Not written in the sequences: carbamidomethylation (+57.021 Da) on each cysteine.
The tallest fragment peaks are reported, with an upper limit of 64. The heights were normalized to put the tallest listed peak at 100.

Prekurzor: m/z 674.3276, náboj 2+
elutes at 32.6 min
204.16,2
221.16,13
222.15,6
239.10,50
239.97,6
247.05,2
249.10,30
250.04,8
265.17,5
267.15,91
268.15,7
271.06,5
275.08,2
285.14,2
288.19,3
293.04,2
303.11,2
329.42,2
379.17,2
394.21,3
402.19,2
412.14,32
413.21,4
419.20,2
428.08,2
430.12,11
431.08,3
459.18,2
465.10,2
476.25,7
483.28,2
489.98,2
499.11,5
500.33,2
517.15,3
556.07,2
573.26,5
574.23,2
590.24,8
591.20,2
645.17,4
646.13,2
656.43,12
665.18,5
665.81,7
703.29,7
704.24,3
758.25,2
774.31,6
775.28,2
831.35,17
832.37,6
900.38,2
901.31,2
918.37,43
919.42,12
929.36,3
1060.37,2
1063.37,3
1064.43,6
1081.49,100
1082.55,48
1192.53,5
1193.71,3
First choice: HEYSGALNGMLR
Estimated confidence: 0.99
Other contenders: none
PTMs: none; Formula: C57H90N18O18S; Calculated monoisotopic mass: 1346.6401 Da; Error: +0.4 ppm; Cleavages seen: 9 of 11; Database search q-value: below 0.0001; Neutral mass: 1346.641 Da; Order not shown by the fragments: H1-E2, L11-R12
Peak assignments: 1081.49 y10 | 267.15 b2 | 239.10 a2 | 1082.55 y10 isotope | 918.37 y9 | 412.14 b3-H2O | 249.10 b2-H2O | 831.35 y8 | 919.42 y9 isotope | 430.12 b3 | 590.24 y5 | 703.29 y6 | 476.25 y4 | 1064.43 y10-NH3 | 774.31 y7 | 832.37 y8 isotope | 573.26 y5-NH3 | 499.11 b4-H2O | 1192.53 y11-H2O | 271.06 y2-NH3 | 413.21 b3-H2O isotope | 645.17 b6 | 517.15 b4 | 1193.71 y11-H2O isotope | 929.36 b9 | 704.24 y6 isotope | 431.08 b3 isotope | 1063.37 y10-H2O | 288.19 y2 | 900.38 y9-H2O | 419.20 y3 | 556.07 b5-H2O | 1060.37 b10 | 775.28 y7 isotope | 591.20 y5 isotope | 901.31 y9-H2O isotope | 758.25 b7

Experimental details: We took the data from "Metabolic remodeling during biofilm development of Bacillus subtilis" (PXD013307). Organism: Bacillus subtilis subsp. subtilis NCIB 3610 = ATCC 6051 = DSM 10. Recorded for this sample: strain: NCIB 3610; material: pellicle biofilm cells; time: 32 h. Cleaved with trypsin. Peptides were fragmented with HCD. MS2 resolution: low (0.5 m/z tolerance).